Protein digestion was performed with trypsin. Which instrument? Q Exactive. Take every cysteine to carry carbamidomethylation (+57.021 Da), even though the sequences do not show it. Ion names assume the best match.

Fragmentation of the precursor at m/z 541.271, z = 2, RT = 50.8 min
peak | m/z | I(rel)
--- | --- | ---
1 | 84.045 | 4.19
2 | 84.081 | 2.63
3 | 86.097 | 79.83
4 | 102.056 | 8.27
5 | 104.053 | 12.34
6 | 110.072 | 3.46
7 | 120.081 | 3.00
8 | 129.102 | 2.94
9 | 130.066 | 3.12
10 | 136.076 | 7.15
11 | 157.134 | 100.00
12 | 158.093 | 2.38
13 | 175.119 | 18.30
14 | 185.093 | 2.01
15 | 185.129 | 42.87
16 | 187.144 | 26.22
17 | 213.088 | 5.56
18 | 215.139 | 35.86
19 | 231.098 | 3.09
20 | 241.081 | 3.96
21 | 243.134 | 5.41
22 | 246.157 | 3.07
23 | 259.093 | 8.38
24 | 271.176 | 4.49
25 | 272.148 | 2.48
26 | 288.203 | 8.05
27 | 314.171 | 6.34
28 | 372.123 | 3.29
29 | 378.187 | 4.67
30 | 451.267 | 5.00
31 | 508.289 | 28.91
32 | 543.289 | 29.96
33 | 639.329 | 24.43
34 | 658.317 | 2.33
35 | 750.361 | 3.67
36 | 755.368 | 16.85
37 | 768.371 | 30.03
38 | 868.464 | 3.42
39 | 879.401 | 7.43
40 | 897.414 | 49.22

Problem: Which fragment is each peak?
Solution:
m/z 175.119: y1
m/z 288.203: y2
m/z 451.267: y3
m/z 508.289: y4
m/z 639.329: y5
m/z 768.371: y6
m/z 897.414: y7
m/z 185.129: b2
m/z 314.171: b3
m/z 158.093: y1-NH3
m/z 271.176: y2-NH3
m/z 750.361: y6-H2O
m/z 879.401: y7-H2O
m/z 157.134: a2
m/z 215.139: LE-CO internal
m/z 231.098: EE-CO internal
m/z 241.081: EE-H2O internal
m/z 243.134: LE internal
m/z 259.093: EE internal
m/z 84.045: Imm-E-H2O
m/z 86.097: Imm-L/I
m/z 102.056: Imm-E
m/z 104.053: Imm-M
m/z 136.076: Imm-Y

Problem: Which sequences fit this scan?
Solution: ALEEMGYIR (0.99)

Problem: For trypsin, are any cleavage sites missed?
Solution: None were missed.

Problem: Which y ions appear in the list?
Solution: y1, y2, y3, y4, y5, y6 and y7.

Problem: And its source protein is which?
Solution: Transcriptional regulator, AsnC family (Pden_2209, A1B457), residues 45 to 53.